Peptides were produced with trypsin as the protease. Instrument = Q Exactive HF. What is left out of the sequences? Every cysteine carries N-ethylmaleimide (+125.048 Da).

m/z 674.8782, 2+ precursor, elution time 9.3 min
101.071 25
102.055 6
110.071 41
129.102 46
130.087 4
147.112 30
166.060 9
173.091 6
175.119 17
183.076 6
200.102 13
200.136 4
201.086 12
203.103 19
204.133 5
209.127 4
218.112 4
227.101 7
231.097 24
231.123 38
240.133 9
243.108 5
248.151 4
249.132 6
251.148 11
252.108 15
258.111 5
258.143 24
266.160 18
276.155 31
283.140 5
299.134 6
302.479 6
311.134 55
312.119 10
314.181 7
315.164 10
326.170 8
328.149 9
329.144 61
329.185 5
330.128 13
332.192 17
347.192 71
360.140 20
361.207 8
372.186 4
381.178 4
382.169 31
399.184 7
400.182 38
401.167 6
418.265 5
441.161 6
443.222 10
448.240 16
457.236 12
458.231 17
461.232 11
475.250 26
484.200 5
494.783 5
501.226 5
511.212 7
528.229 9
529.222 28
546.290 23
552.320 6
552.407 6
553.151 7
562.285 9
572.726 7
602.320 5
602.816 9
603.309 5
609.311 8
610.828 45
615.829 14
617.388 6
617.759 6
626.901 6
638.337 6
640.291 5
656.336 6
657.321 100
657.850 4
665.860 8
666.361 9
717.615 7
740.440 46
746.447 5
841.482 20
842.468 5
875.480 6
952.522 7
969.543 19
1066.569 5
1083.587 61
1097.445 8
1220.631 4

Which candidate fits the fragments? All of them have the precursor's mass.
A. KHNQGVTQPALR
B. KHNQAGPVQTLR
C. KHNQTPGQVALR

Option C, KHNQTPGQVALR. Match counts for b and y ions: 7 for A, 7 for B and 9 for C.

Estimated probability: 99%
Explained peaks:
* 101.071 = imm(Q)
* 110.071 = imm(H)
* 175.119 = y1
* 248.151 = b2-H2O
* 249.132 = b2-NH3
* 266.160 = b2
* 283.140 = internal PGQ
* 602.320 = y11-NH3 2+
* 609.311 = b5
* 610.828 = y11 2+
* 665.860 = precursor-H2O 2+
* 666.361 = precursor-NH3 2+
* 740.440 = y7
* 841.482 = y8
* 952.522 = y9-NH3
* 969.543 = y9
* 1066.569 = y10-NH3
* 1083.587 = y10
* 1220.631 = y11